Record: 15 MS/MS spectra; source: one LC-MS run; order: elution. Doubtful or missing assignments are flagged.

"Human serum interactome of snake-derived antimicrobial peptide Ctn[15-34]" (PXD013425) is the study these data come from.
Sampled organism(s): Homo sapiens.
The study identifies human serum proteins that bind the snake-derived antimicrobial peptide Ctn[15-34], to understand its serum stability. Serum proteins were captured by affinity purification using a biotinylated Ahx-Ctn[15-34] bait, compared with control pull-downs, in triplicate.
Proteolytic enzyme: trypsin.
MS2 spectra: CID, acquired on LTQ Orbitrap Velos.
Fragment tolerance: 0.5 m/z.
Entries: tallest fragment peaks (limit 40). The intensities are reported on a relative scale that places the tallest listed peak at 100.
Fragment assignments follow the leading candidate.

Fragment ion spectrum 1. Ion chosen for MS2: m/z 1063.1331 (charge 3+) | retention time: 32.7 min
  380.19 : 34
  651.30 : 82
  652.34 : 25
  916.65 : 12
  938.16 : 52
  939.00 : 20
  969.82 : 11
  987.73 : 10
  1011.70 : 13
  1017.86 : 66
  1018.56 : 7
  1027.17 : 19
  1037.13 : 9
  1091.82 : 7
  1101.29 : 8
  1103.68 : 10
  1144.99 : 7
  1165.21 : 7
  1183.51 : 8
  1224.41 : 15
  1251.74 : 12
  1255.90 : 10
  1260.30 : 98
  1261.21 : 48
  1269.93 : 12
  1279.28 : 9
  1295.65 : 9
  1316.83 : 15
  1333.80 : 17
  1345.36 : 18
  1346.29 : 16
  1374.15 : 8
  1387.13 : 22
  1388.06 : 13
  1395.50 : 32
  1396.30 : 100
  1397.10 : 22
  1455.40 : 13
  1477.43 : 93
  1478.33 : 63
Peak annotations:
b3-H2O: 380.19
y6: 651.30
y6 13C: 652.34
y16^2: 938.16
y17^2: 987.73
y27^3: 1017.86
y18^2: 1037.13
y19-H2O^2: 1091.82
y19^2: 1101.29
y20^2: 1144.99
y21^2: 1224.41
b22-H2O^2: 1260.30
b12-H2O: 1295.65
y23^2: 1316.83
y24^2: 1345.36
y25^2: 1395.50
y26^2: 1477.43
Interpretation: HPYTGPSC(+57.02)SQVVPVC(+57.02)RPNPC(+57.02)QN(+0.98)GATC(+57.02)SR
Probability: 0.80
Runners-up: none

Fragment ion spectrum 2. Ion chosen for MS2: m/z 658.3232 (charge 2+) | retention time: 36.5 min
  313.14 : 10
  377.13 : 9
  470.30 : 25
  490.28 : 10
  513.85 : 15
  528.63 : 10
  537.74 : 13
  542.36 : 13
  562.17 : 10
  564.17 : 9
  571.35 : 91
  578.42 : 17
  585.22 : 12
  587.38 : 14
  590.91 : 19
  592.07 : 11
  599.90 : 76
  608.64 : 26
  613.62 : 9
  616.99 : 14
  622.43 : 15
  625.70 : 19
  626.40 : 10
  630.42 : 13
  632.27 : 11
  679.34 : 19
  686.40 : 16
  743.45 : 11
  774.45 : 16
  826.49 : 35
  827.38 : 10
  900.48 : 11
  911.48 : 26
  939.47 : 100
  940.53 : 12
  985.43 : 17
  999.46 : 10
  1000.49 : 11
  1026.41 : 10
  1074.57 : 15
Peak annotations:
y4: 377.13
y5: 490.28
b9^2: 513.85
b5: 542.36
b10^2: 571.35
y10^2: 587.38
b11^2: 599.90
b6: 679.34
y7: 774.45
b7: 826.49
b7 13C: 827.38
y8: 911.48
b8: 939.47
b8 13C: 940.53
y9: 1074.57
Interpretation: AAVYHHFISDGV
Probability: 0.99
Runners-up: none
Mods: none | Molecular formula: C61H86N16O17 | Monoisotopic mass: 1314.6357 Da | Taxon: Homo sapiens | Residues whose order the peaks leave open: none

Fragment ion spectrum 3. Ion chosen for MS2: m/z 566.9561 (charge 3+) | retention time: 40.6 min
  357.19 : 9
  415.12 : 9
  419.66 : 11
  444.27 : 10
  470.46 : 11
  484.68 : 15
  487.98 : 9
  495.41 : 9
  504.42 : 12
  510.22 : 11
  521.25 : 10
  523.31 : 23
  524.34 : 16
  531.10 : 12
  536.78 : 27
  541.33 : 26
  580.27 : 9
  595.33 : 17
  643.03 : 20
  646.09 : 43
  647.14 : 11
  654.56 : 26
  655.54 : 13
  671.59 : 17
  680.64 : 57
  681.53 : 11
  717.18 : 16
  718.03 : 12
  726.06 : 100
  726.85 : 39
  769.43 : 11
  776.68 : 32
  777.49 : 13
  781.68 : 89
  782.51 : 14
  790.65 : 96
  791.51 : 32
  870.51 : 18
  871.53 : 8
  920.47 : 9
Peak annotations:
y3: 357.19
b7^2: 415.12
y4: 444.27
y9^2: 504.42
b4: 510.22
b9^2 or y5-H2O: 523.31
y5: 541.33
y11^2: 595.33
y12^2: 646.09
y6: 654.56
y6 13C: 655.54
y13^2: 726.06
y7: 769.43
y14^2: 776.68
y8: 870.51
y8 13C: 871.53
Interpretation: FTC(+57.02)TVT(-18.01)HTDLPSPLK
Probability: 0.80
Runners-up: none

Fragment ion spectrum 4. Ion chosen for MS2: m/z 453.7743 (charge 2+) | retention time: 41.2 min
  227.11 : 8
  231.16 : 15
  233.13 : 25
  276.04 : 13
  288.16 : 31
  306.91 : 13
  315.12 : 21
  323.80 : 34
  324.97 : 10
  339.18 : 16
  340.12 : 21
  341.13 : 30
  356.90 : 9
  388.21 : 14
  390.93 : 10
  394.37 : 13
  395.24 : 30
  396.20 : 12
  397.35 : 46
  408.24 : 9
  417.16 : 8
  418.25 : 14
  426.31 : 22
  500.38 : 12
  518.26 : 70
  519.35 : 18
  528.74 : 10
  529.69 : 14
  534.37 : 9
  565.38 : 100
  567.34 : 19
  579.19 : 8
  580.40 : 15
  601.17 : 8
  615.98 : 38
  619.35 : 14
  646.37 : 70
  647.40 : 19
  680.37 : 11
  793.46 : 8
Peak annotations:
a2: 233.13
y2: 288.16
y5^2: 323.80
y6^2: 397.35
y3: 417.16
y4: 518.26
y4 13C: 519.35
b5-H2O: 601.17
b5: 619.35
y5: 646.37
y5 13C: 647.40
y6: 793.46
Interpretation: IFKTELR
Probability: 0.99
Runners-up: none
Mods: none | Molecular formula: C42H71N11O11 | Monoisotopic mass: 905.5335 Da | Taxon: Homo sapiens | Residues whose order the peaks leave open: L6-R7

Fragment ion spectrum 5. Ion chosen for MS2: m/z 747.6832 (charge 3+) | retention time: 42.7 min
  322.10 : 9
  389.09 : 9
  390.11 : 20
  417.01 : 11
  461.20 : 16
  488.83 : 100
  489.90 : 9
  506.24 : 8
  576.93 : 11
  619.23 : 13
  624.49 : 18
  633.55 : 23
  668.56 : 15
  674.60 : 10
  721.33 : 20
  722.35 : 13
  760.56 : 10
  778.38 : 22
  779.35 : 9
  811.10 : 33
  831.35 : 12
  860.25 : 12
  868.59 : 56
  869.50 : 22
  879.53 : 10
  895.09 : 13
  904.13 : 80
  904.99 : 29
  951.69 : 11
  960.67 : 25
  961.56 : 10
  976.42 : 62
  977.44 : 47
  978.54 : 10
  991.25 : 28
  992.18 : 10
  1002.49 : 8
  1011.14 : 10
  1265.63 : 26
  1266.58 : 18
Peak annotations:
b3: 322.10
y4: 461.20
y9^2: 488.83
b5: 506.24
b11^2: 576.93
b12-H2O^2: 624.49
b12^2: 633.55
y19^3: 674.60
y6: 721.33
y7: 778.38
y7 13C: 779.35
y15^2: 811.10
y16^2: 868.59
y8: 879.53
y17-H2O^2: 895.09
y17^2: 904.13
y18-H2O^2: 951.69
y18^2: 960.67
y9: 976.42
y9 13C: 977.44
y19^2: 1011.14
b12: 1265.63
b12 13C: 1266.58
Interpretation: GYTLADN(+0.98)GKAC(+57.02)IPTGPYPC(+57.02)GK
Probability: 0.90
Runners-up: none
Mods: deamidation on N7, carbamidomethylation on C11 and carbamidomethylation on C19 | Molecular formula: C97H149N25O32S2 | Monoisotopic mass: 2240.0242 Da | Taxon: Homo sapiens | Residues whose order the peaks leave open: G1-Y2, N7-C11, P16-Y17, P18-K21

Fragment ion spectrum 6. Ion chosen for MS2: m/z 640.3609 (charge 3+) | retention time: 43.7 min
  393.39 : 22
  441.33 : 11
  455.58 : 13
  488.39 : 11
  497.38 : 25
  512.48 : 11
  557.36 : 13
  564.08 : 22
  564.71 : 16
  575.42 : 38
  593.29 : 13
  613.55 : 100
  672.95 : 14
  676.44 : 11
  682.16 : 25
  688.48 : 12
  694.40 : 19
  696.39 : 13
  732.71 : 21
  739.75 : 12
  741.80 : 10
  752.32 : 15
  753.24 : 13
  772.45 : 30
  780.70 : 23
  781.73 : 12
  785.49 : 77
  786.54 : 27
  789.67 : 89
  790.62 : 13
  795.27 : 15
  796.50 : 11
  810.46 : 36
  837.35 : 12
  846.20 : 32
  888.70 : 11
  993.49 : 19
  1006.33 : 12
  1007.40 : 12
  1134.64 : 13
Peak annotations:
y7^2: 393.39
y4: 488.39
y9-H2O^2: 512.48
b5: 557.36
y15^3 or y10^2: 564.71
y5: 575.42
y11^2: 613.55
b12^2 or y12-H2O^2: 672.95
b6-H2O: 676.44
y12^2: 682.16
y6: 688.48
b6: 694.40
y13^2: 732.71
y7: 785.49
y7 13C: 786.54
y14^2: 789.67
y15^2: 846.20
b10: 1134.64
Interpretation: LS(+27.99)INTHPSQKPLSITVR
Probability: 0.55
Runners-up: (+27.99)-LSINTHPSQKPLSITVR (prob. 0.35)
Taxon: Homo sapiens

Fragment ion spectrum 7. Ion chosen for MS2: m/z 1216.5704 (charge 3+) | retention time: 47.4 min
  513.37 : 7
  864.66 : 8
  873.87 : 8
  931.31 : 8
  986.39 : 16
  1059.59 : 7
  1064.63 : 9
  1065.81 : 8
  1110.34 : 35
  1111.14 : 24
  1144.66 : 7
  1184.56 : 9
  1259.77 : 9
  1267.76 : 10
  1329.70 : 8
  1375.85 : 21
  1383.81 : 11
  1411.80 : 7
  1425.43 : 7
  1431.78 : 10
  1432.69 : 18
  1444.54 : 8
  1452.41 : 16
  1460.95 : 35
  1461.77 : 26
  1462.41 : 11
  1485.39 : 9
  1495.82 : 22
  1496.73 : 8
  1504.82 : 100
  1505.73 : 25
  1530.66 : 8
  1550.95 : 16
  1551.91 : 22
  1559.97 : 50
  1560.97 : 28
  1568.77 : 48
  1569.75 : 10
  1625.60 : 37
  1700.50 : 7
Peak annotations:
b5: 513.37
y8: 864.66
y16^2: 873.87
y17^2: 931.31
y10: 1064.63
y10 13C: 1065.81
y20^2: 1110.34
y23^2: 1267.76
b26-H2O^2: 1383.81
b14-H2O: 1411.80
y27^2: 1460.95
Interpretation: VDNALQSGNSQESVTEQDSKDSTYSLS(+27.99)STLTLSK
Probability: 0.10
Runners-up: VDNALQSGNSQESVTEQDSKDSTYSLSSTLTLS(+27.99)K (prob. 0.10); VDNALQSGNSQESVTEQDSKDSTYSLSS(+27.99)TLTLSK (prob. 0.10)

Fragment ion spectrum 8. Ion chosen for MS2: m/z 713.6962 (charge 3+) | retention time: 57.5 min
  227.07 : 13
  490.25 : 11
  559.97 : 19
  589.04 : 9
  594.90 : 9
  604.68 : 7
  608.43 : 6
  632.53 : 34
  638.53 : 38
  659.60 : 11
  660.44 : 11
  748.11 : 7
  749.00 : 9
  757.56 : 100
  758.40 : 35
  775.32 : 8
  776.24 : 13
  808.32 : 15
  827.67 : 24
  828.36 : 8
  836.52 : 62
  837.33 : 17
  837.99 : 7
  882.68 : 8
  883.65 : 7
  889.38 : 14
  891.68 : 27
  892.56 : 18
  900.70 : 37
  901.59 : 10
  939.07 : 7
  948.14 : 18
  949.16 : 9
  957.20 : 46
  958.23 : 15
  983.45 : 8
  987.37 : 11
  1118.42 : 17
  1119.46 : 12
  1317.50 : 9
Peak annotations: none
Interpretation: none found

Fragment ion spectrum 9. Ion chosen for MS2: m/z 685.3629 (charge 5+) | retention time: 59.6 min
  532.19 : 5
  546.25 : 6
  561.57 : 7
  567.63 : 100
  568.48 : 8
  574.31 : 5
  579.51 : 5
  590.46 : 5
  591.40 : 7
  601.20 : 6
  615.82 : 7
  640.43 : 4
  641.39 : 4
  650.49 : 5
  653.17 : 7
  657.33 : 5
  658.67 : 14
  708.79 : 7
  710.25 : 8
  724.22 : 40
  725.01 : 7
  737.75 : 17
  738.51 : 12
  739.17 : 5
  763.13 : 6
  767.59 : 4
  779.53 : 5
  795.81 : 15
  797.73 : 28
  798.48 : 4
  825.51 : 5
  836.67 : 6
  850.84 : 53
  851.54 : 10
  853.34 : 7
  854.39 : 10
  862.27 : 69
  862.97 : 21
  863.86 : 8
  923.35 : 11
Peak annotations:
y16^3: 567.63
y5: 591.40
b12^2: 724.22
b13^2: 797.73
y16^2: 850.84
b14^2: 862.27
Interpretation: QLVHHFEIDVDIFEPQGISKLDAQASFLPK picked at isotope +1
Probability: 0.75
Runners-up: none

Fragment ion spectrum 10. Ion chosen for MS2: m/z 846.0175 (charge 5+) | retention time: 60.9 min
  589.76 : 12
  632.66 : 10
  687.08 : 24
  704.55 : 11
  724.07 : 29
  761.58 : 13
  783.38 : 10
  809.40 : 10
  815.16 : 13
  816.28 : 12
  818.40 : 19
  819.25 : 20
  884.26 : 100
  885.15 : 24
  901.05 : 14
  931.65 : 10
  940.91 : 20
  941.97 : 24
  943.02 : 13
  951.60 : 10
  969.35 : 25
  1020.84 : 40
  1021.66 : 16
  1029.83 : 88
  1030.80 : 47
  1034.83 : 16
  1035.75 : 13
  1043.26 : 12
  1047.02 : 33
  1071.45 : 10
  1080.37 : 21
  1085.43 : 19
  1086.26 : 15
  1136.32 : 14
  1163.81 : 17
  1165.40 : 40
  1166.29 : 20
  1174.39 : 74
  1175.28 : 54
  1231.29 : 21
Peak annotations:
b12^2: 632.66
b6: 704.55
b14^2: 761.58
y20^3: 783.38
b15^2: 818.40
b25^3 or b16^2: 884.26
b18^2: 969.35
y17^2: 1029.83
b19^2: 1034.83
y18^2: 1080.37
b20^2: 1085.43
y20^2: 1174.39
Interpretation: LKHLIVTPSGC(+57.02)GEQ(+0.98)NMIGMTPTVIAVHYLDETEQWEK
Probability: 0.40
Runners-up: LKHLIVTPSGC(+57.02)GEQN(+0.98)MIGMTPTVIAVHYLDETEQWEK (prob. 0.35); LKHLIVTPSGC(+57.02)GEQNMIGMTPTVIAVHYLDETEQ(+0.98)WEK (prob. 0.05)

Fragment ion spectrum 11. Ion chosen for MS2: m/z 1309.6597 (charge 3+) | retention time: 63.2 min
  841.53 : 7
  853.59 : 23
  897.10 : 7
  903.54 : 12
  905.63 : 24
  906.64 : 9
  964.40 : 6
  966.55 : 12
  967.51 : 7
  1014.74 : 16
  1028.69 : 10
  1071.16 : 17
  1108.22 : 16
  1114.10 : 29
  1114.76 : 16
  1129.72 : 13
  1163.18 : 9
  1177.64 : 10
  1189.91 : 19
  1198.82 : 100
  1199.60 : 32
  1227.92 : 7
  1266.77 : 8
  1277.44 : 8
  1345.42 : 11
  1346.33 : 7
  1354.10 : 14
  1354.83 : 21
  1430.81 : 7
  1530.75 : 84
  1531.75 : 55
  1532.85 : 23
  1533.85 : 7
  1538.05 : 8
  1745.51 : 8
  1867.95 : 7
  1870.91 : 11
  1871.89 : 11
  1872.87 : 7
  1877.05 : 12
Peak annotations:
y7: 853.59
b16^2: 964.40
y8: 966.55
y8 13C: 967.51
b17^2: 1028.69
y25^3: 1071.16
y26^3: 1114.10
b20^2: 1198.82
y29^3: 1227.92
y10: 1266.77
y21-H2O^2: 1345.42
y21^2: 1354.10
y12: 1530.75
y12 13C: 1531.75
y15: 1870.91
y15 13C: 1871.89
Interpretation: ASSIIDELFQDRFFTREPQDTYHYLPFSLPHR picked at isotope +1
Probability: 0.80
Runners-up: ASSIIDELFQ(+0.98)DRFFTREPQDTYHYLPFSLPHR (prob. 0.05)
Taxon: Homo sapiens

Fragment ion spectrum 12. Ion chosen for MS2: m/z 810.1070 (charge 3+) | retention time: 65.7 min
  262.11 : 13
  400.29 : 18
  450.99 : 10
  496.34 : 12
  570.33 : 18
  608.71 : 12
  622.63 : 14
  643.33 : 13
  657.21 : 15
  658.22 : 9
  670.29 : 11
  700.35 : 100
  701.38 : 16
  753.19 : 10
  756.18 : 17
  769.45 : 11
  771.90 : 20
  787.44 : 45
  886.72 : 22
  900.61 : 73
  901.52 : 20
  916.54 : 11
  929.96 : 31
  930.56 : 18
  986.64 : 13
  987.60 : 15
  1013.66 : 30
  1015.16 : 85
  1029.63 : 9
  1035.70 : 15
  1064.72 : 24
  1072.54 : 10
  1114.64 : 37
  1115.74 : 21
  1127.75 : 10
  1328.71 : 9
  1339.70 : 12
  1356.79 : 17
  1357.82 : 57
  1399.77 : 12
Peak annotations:
b4: 400.29
y8^2: 450.99
y4: 496.34
b6: 570.33
b13^2: 608.71
y5: 643.33
y6: 700.35
y6 13C: 701.38
y7-H2O: 769.45
y23^3: 771.90
y7: 787.44
y17^2: 886.72
y8: 900.61
y8 13C: 901.52
b10: 916.54
y18^2: 929.96
y19^2: 986.64
y9: 1013.66
y20^2: 1015.16
b11: 1029.63
b21^2: 1035.70
y21^2: 1064.72
y10: 1114.64
y10 13C: 1115.74
b23^2: 1127.75
y12: 1328.71
y13: 1399.77
Interpretation: N(+0.98)GKVGLSGMAIADVTLLSGFHALR
Probability: 0.95
Runners-up: none
Mods: deamidation on N1 | Molecular formula: C107H178N30O32S | Monoisotopic mass: 2427.2944 Da | Residues whose order the peaks leave open: G2-K3, G8-A10, A22-L23

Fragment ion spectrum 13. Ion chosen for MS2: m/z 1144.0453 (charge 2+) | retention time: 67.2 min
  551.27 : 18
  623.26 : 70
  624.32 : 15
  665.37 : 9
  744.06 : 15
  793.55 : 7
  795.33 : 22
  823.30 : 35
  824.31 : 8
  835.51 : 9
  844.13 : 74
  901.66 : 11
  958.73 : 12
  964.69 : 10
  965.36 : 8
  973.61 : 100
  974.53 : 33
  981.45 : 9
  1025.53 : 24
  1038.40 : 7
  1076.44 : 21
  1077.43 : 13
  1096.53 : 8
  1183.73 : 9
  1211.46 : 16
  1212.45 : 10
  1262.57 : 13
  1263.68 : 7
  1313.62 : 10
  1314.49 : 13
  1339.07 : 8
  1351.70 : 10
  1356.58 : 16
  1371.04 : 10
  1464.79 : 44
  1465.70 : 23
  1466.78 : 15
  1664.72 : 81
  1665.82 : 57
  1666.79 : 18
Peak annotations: none
Interpretation: none found

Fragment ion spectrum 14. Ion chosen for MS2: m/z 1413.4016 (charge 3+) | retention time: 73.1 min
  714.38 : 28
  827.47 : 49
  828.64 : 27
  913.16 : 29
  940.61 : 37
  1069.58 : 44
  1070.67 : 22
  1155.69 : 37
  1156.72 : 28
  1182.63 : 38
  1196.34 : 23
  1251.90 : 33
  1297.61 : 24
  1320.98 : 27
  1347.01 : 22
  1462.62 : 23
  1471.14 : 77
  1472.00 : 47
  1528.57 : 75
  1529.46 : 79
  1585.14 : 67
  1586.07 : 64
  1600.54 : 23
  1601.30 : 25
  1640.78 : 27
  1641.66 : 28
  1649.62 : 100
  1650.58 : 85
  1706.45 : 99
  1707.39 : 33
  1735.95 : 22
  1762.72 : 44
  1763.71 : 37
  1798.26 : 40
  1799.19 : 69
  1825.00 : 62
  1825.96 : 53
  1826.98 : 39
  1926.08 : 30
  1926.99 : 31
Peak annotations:
b6: 714.38
b7: 827.47
b7 13C: 828.64
b8: 940.61
b9: 1069.58
b9 13C: 1070.67
b10: 1182.63
b11: 1297.61
y34^3 or b34-H2O^3: 1320.98
y25-H2O^2 or y25-NH3^2: 1462.62
y25^2: 1471.14
y26^2: 1528.57
y27^2: 1585.14
y28-H2O^2: 1640.78
y29^2: 1706.45
b15: 1735.95
y30^2: 1762.72
y31^2: 1798.26
y15: 1825.96
y15 13C: 1826.98
y16: 1926.99
Interpretation: YNHDIALLELDEPLVLNSYVTPIC(+57.02)IADKEYTN(+0.98)IFLK
Probability: 0.35
Runners-up: YNHDIALLELDEPLVLNSYVTPIC(+57.02)IADKEYTNIFLK picked at isotope +1 (prob. 0.30); YNHDIALLELDEPLVLN(+0.98)SYVTPIC(+57.02)IADKEYTNIFLK (prob. 0.30)
Taxon: Homo sapiens

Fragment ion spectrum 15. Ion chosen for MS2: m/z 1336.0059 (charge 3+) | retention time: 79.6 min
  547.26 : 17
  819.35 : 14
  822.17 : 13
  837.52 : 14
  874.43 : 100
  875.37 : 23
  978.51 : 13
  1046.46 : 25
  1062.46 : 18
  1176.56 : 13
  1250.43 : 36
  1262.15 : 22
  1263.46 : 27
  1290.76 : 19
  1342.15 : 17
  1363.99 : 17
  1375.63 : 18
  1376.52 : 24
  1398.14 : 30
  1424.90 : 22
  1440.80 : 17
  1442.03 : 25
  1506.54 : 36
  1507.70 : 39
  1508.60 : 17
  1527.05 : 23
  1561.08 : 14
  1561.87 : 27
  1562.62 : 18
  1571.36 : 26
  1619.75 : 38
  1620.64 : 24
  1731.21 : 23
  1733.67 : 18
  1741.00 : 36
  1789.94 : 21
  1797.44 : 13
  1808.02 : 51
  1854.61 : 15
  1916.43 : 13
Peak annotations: none
Interpretation: unassigned